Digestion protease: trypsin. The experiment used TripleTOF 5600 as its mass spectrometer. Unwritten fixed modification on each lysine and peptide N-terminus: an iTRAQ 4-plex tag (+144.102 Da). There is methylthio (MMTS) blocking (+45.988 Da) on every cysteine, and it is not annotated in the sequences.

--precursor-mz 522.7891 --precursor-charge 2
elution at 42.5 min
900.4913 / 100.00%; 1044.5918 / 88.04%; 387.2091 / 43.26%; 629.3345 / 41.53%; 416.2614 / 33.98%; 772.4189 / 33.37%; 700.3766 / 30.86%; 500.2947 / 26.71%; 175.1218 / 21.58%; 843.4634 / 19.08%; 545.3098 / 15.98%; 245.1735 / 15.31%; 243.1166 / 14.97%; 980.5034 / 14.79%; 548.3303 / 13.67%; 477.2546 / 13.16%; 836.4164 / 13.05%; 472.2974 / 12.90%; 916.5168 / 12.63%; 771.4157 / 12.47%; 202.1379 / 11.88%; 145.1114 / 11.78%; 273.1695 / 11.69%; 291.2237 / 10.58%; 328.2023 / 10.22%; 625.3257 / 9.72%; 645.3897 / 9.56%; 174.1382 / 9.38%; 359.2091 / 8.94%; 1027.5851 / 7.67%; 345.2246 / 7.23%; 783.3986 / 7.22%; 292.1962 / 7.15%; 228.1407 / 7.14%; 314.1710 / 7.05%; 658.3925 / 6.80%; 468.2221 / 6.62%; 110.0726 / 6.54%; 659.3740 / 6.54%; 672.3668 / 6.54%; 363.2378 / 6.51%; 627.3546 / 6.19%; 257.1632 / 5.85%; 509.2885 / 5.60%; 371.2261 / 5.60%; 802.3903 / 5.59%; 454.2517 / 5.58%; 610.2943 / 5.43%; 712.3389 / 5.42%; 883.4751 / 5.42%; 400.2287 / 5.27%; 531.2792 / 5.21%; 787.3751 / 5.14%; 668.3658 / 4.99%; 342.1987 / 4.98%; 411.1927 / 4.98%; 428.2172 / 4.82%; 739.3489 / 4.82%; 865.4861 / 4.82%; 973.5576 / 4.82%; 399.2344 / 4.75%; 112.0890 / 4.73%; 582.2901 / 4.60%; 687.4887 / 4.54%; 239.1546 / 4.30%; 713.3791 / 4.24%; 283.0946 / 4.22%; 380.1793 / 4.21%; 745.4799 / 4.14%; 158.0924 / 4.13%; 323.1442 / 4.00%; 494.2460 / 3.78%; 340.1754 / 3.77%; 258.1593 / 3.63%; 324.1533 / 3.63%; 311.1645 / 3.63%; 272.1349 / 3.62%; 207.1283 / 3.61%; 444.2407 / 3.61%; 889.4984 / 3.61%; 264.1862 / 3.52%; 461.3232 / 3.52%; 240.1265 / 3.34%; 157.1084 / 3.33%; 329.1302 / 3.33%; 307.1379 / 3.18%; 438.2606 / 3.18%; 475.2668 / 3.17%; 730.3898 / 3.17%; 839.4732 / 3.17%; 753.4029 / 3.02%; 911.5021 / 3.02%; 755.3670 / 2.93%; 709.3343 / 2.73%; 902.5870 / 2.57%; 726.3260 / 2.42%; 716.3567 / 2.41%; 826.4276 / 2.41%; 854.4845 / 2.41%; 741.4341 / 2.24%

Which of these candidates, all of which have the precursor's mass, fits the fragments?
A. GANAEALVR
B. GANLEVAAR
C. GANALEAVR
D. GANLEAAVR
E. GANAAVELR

Best fit: D
Ion types: b and y; matched: 7 for A, 10 for B, 9 for C, 13 for D and 6 for E.

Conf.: 99%
Peaks accounted for:
ion	m/z
y1-H2O	157.1084
y1-NH3	158.0924
a1	174.1382
y1	175.1218
a2	245.1735
y2-NH3	257.1632
b2	273.1695
internal LEA	314.1710
y3-NH3	328.2023
y3	345.2246
a3	359.2091
b3	387.2091
y4-NH3	399.2344
y4	416.2614
internal ANLE	428.2172
a4	472.2974
b4	500.2947
y5	545.3098
b5	629.3345
y6	658.3925
b6	700.3766
b7-H2O	753.4029
b7	771.4157
y7	772.4189
y8-NH3	826.4276
y8	843.4634
precursor	1044.5918